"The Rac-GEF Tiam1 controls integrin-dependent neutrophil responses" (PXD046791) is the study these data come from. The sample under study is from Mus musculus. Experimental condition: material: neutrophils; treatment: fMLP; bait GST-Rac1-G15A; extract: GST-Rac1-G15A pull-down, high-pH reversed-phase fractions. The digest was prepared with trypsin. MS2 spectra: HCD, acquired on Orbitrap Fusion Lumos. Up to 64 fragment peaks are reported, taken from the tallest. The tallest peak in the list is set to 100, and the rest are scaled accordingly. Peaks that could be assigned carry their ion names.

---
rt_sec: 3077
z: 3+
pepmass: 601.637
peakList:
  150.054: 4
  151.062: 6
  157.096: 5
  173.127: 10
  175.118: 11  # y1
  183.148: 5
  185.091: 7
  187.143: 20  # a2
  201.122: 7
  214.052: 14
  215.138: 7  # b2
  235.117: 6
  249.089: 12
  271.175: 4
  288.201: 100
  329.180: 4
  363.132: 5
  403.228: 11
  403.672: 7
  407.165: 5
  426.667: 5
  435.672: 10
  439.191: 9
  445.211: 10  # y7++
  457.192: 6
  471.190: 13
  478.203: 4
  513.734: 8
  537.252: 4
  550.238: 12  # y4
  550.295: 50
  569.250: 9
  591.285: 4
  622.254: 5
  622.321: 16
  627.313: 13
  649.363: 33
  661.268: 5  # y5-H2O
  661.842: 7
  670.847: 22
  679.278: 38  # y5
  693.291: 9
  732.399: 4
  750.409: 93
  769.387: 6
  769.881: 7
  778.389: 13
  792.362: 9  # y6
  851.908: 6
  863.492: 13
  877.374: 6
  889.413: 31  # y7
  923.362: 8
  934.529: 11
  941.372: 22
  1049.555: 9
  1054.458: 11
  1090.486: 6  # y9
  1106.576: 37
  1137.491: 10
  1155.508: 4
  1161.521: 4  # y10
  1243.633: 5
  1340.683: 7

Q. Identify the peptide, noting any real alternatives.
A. TLSLQVASNPIEC[Carbamidomethyl]SQR
Probability correct: 0.99

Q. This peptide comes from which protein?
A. Nuclear factor of activated T-cells, cytoplasmic 1 (Nfatc1, O88942), residues 576 to 591.

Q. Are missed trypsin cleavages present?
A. Count: 0.

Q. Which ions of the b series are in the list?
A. b2.

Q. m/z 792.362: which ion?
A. That peak, m/z 792.362, is y6: the last 6 residues (IECSQR), charge 1+.